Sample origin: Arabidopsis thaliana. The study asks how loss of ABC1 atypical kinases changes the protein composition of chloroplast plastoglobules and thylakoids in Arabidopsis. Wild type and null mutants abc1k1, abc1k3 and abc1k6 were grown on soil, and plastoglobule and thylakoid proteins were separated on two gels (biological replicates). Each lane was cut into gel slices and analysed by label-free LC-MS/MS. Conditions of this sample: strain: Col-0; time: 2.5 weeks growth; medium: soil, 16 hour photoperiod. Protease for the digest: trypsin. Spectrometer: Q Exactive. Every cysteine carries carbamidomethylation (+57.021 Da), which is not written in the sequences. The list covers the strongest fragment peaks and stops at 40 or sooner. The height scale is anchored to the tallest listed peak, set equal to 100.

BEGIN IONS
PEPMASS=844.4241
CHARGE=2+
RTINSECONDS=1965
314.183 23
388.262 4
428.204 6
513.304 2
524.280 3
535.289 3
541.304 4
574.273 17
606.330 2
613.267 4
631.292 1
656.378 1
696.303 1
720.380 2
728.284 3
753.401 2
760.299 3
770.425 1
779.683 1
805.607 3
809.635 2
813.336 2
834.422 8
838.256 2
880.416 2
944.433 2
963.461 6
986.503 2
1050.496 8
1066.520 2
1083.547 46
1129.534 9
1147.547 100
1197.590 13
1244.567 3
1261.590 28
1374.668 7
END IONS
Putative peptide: LAELNPSENNAM[+15.9949]ALGK, 99%
Formula: C70H118N20O26S; Theoretical neutral mass: 1686.8247 Da; Precursor error: +5.3 ppm; Explained intensity: 82%; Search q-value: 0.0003
Explained peaks:
388.262	y4+
513.304	a5+
524.280	b5-NH3+
535.289	y5+
541.304	b5+
574.273	y11++
606.330	y6+
631.292	y12++
656.378	y7-CH4SO+
720.380	y7+
770.425	y8-CH4SO+
834.422	y8+
963.461	y9+
1050.496	y10+
1083.547	y11-CH4SO+
1129.534	y11-H2O+
1147.547	y11+
1197.590	y12-CH4SO+
1244.567	y12-NH3+
1261.590	y12+
1374.668	y13+